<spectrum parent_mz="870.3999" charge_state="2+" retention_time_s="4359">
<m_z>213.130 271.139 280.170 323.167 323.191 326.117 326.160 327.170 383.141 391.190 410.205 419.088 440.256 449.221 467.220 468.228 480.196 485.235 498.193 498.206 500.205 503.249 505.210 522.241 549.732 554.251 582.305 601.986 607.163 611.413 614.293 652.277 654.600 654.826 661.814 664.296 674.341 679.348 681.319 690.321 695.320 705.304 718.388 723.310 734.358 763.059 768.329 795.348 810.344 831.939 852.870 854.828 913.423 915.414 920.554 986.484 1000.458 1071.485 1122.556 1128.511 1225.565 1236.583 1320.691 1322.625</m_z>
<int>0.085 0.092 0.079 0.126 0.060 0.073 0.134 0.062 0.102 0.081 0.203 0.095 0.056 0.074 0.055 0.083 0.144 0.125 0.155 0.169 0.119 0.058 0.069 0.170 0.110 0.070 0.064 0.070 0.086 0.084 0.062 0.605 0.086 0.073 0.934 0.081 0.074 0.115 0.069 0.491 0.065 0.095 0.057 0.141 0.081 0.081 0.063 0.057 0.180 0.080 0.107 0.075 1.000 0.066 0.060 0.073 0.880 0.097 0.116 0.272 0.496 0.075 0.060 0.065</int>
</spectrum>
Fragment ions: [(391.190, "y3"), (522.241, "y4"), (913.423, "y7"), (1000.458, "y8"), (1128.511, "y10"), (1225.565, "y11"), (1322.625, "y12"), (661.814, "y12++"), (690.321, "y13++"), (1071.485, "b11"), (505.210, "y4-NH3"), (652.277, "y5-NH3"), (681.319, "y13-H2O++"), (410.205, "internal PPGAS")]
Interpretation: C(cam)LSGPPGASPFFMSER
Confidence in the match: confident
Other possibilities: none
Formula: C76H114N20O23S2
Precursor error: +2.6 ppm
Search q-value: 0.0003
Measured neutral mass: 1738.785 Da
Order not fixed by the main ion series: C1-S3, G7-A8, P10-F11, S14-R16

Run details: The protease here was trypsin. These spectra were measured on Q Exactive.